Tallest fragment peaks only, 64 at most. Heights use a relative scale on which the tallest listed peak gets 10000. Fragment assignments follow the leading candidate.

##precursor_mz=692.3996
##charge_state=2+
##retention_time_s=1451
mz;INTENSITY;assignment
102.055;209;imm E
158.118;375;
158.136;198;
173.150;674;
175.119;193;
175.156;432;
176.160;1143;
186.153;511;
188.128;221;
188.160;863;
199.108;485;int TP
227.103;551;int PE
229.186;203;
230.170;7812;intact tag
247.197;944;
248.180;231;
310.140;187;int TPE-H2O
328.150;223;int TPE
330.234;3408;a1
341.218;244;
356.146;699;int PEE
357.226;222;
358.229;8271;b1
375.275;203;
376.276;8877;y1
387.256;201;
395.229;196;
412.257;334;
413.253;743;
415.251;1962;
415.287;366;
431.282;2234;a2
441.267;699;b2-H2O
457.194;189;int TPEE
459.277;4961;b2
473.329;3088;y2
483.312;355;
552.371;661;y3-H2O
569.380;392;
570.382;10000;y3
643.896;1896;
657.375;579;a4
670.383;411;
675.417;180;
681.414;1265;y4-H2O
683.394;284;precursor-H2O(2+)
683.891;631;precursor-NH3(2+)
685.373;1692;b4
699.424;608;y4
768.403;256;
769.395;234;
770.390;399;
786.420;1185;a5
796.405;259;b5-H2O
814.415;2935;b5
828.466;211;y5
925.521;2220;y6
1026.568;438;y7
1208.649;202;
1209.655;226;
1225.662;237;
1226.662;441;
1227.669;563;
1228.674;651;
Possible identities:
  (tmt)-QTPEEPPK(tmt), probability 99%
Modifications: a TMT 6/10/11-plex tag on the N-terminus and a TMT 6/10/11-plex tag on K8
Theoretical neutral mass: 1382.7811 Da
Precursor error: +2.5 ppm
Intensity explained: 79%
Backbone bonds with an ion: 7 of 7
Protein: Myosin-binding protein C, fast-type (Mybpc2, Q5XKE0)
Neutral mass: 1382.785 Da
Residues whose order the peaks leave open: none

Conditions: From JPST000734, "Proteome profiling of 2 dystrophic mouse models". The sample was prepared from Mus musculus. Sample details: strain: C57BL/6 background; material: tibialis anterior muscle; health: mixed: healthy and Duchenne muscular dystrophy models; time: 16 weeks of age; multiplexed genotypes: wild type, mdx, mdx52 (3 mice each); fraction: IEF fraction 53. Enzyme: trypsin. Peptides were fragmented with HCD and the spectra were recorded on Q Exactive.